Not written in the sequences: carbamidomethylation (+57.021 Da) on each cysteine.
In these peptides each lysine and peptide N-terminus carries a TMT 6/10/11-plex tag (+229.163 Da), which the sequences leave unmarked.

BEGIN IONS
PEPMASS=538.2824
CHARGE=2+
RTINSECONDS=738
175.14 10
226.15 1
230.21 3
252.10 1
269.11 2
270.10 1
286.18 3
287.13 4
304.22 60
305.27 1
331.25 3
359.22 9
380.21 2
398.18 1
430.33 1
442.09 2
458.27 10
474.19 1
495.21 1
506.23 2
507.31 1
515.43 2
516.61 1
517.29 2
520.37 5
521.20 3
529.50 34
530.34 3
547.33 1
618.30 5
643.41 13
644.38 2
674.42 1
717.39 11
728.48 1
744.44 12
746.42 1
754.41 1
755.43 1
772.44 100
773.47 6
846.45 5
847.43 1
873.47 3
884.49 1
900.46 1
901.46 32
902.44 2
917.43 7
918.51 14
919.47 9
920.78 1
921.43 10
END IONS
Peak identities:
175.14	y1+ +R
304.22	y2+ +E
618.30	y5+ +ANE
717.39	y6+ +V
359.22	b1+ +E
458.27	b2+ +V
643.41	b4+ +AN
772.44	b5+ +E
901.46	b6+ +E
286.18	y2-H2O+
287.13	y2-NH3+
331.25	a1+
744.44	a5+
873.47	a6+
529.50	precursor-H2O++
644.38	b4+ isotope
773.47	b5+ isotope
902.44	b6+ isotope
Best candidate: EVANEER
Confidence: very strong, 99%
Modifications: only the fixed ones; Elemental formula: C41[13C]4H75N12[15N]O17; Calculated monoisotopic mass: 1074.5508 Da; Precursor mass error: -0.6 ppm; Bonds covered: 5 of 6; Protein: Rho guanine nucleotide exchange factor 28 (ARHGEF28, Q8N1W1); Position in protein: 1145-1151; Observed mass: 1074.550 Da; Stretches of unproven order: A3-N4

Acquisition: Organism: Homo sapiens. Conditions of this sample: fraction: 2. Digestion was done with trypsin. Instrument: Orbitrap Fusion Lumos, CID. Low-resolution MS/MS; allow 0.5 m/z on fragment masses.